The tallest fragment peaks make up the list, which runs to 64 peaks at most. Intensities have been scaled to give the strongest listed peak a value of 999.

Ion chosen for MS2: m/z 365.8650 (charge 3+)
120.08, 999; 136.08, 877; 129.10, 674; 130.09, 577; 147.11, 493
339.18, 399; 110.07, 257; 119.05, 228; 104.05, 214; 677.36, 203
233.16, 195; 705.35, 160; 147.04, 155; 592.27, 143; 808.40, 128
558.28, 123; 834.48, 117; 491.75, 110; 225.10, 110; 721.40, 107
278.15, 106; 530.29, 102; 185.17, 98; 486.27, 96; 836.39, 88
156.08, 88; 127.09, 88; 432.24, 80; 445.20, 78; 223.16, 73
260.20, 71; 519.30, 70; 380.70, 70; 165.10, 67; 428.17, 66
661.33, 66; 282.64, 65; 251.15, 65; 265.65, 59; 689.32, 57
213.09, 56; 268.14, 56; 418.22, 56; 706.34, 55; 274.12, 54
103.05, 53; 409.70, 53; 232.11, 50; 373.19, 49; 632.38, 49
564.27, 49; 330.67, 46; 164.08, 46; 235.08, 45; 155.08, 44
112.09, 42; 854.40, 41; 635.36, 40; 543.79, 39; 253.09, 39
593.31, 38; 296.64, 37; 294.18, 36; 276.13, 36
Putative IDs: {"LFQRC(cam)LMK": 0.99}
Modified residues: carbamidomethylation on C5
Molecular formula: C48H82N14O11S2
Mass error: +0.3 ppm
Bonds covered: 6 of 7
Protein: Cleavage stimulation factor subunit 3 (Cstf3, Q99LI7)
Organism: Mus musculus
Neutral mass: 1094.573 Da
Order not shown by the fragments: Q3-R4
Ion assignments:
  120.08 imm(F)
  129.10 y1-H2O
  130.09 y1-NH3
  147.11 y1
  104.05 imm(M)
  677.36 a5
  233.16 a2
  705.35 b5
  592.27 internal FQRC(cam)
  558.28 internal QRC(cam)L
  491.75 y7 2+
  278.15 y2
  432.24 internal FQR
  445.20 internal QRC(cam)
  418.22 y6 2+
  409.70 y6-NH3 2+
  112.09 imm(R-NH3)
  276.13 y4 2+

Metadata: Biological source: Mus musculus. Conditions of this sample: fraction: SAX fraction pH 11. Digestion of the proteins employed trypsin. The spectra were recorded with HCD fragmentation.